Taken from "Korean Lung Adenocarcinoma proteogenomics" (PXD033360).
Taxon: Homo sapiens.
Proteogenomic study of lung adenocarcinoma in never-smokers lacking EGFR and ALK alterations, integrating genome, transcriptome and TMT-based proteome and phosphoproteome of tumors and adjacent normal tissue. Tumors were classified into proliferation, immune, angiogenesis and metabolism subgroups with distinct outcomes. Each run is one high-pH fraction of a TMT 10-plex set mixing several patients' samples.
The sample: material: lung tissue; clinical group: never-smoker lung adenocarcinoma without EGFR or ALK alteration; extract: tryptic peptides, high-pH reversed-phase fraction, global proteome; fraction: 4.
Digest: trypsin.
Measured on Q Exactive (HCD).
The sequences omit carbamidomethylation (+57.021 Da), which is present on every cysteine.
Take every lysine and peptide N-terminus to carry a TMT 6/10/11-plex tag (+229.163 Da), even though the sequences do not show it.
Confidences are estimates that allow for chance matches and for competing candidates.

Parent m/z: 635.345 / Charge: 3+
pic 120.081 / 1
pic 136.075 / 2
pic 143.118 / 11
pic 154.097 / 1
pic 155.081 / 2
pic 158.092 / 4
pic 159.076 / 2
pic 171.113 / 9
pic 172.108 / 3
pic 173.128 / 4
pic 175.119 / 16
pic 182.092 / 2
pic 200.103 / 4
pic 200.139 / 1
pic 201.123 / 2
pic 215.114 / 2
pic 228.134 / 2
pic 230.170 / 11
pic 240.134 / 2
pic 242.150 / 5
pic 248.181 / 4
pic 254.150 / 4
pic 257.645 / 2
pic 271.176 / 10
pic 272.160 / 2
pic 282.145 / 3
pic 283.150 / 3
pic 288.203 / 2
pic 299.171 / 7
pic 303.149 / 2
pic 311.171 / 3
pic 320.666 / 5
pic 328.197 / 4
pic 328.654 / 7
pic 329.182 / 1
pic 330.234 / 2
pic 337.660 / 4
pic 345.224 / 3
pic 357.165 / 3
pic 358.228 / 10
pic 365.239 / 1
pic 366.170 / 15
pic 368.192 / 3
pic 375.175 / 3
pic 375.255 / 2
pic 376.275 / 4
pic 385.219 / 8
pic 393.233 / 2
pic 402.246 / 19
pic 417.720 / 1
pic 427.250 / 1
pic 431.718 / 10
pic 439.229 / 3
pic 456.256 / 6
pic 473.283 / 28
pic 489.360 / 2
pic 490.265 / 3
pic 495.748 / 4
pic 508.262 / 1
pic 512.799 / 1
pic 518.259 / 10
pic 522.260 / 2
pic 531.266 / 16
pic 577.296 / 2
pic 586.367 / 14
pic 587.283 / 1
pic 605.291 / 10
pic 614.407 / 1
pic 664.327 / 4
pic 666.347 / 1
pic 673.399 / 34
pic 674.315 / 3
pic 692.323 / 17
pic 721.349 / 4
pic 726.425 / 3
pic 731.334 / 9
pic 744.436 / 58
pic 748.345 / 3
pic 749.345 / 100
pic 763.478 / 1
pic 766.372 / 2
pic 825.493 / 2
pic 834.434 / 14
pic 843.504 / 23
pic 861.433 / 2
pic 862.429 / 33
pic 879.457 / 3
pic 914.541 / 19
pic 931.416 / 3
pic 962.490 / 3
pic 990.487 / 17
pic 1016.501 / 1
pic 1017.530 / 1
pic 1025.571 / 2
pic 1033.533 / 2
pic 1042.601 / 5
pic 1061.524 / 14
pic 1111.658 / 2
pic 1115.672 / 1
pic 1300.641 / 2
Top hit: QCSSGLQAVASIAGGIR
Conf.: confident
Modified residues: only the fixed ones; Chemical formula: C76[13C]4H139N24[15N]O26S; Calculated monoisotopic mass: 1903.0148 Da; Backbone bonds with an ion: 16 of 16; From protein: 3-ketoacyl-CoA thiolase, peroxisomal (ACAA1, P09110); Measured neutral mass: 1903.013 Da; Residues the ladder does not order: none
Explained peaks:
y1 175.119
y2 288.203
y3 345.224
y4 402.246
y5 473.283
y6 586.367
y7 673.399
y8 744.436
y9 843.504
y10 914.541
y11 1042.601
b1 358.228
b2 518.259
b3 605.291
b4 692.323
b5 749.345
b6 862.429
b7 990.487
b8 1061.524
y1-NH3 158.092
y2-NH3 271.176
y3-NH3 328.197
y4-NH3 385.219
y5-NH3 456.256
y8-H2O 726.425
y9-H2O 825.493
y11-NH3 1025.571
y11-H2O(2+) 512.799
b3-H2O 587.283
b4-H2O 674.315
b5-H2O 731.334
b11-H2O 1300.641
a1 330.234
a2 490.265
a3 577.296
a4 664.327
a5 721.349
a6 834.434
a7 962.490
a8 1033.533
internal GL-CO 143.118
internal AS 159.076
internal GL 171.113
internal QA-CO 172.108
internal SI-CO 173.128
internal QA 200.103
internal SI 201.123
internal GGI 228.134
internal LQ 242.150
internal ASI-H2O 254.150
internal ASI 272.160
internal GLQ 299.171
internal AVAS 329.182
cleaved tag 230.170